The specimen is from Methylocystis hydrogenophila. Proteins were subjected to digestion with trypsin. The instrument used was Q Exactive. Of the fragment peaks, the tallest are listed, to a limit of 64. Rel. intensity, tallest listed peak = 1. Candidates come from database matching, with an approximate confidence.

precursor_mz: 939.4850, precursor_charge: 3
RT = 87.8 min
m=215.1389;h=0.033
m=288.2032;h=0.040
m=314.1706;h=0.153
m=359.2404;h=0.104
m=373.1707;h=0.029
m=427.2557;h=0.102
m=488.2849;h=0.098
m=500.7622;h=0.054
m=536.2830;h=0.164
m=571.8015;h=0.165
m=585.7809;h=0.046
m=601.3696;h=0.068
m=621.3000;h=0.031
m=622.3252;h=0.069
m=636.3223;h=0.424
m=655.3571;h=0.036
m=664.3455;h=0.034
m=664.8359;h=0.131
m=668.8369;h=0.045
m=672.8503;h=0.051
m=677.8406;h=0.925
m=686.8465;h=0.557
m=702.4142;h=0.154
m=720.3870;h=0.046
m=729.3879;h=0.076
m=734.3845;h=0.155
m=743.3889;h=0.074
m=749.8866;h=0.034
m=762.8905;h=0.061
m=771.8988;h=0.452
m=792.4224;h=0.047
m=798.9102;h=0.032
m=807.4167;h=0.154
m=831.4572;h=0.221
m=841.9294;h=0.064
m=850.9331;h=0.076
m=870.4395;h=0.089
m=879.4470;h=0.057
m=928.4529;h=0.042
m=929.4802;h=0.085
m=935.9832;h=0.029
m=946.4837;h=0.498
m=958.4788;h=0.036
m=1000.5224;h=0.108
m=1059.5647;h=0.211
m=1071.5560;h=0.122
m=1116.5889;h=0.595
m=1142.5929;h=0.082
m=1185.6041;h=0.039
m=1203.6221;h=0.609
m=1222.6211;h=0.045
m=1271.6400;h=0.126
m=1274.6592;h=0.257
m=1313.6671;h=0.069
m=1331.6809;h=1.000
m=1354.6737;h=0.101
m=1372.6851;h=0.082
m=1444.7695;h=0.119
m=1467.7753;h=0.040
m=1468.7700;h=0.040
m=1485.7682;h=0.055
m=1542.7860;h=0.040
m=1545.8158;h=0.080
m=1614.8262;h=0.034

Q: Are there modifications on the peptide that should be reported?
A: The answer is no.

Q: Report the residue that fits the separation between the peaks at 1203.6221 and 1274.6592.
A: Peak-to-peak difference 71.0371; matches alanine (A), residue mass 71.0371.

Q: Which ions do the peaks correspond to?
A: 288.2032 is y2, 359.2404 is y3, 488.2849 is y4, 601.3696 is y5, 702.4142 is y6, 831.4572 is y7, 946.4837 is y8, 1059.5647 is y9, 1116.5889 is y10, 1203.6221 is y11, 1274.6592 is y12, 1331.6809 is y13, 1444.7695 is y14, 1545.8158 is y15, 314.1706 is b3, 427.2557 is b4, 792.4224 is b7, 929.4802 is b8, 1000.5224 is b9, 500.7622 is b9++, 1071.5560 is b10, 536.2830 is b10++, 1142.5929 is b11, 571.8015 is b11++, 1271.6400 is b12, 636.3223 is b12++, 1372.6851 is b13, 686.8465 is b13++, 1485.7682 is b14, 743.3889 is b14++, 1542.7860 is b15, 771.8988 is b15++, 807.4167 is b16++, 850.9331 is b17++, 879.4470 is b18++, 935.9832 is b19++, 1185.6041 is y11-H2O, 1313.6671 is y13-H2O, 1354.6737 is b13-H2O, 677.8406 is b13-H2O++, 734.3845 is b14-H2O++, 762.8905 is b15-H2O++, 841.9294 is b17-H2O++, 870.4395 is b18-H2O++, 215.1389 is int(TI), 373.1707 is int(AAET)

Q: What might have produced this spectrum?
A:
1. LAELIDHHAAAETIGASGLDETLEAIR (confidence 0.99)

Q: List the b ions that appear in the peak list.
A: b3, b4, b7, b8, b9, b10, b11, b12, b13, b14, b15, b16, b17, b18 and b19.

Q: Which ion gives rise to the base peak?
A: The identity of the m/z 1331.6809 peak is y13: the last 13 residues (GASGLDETLEAIR), charge 1+.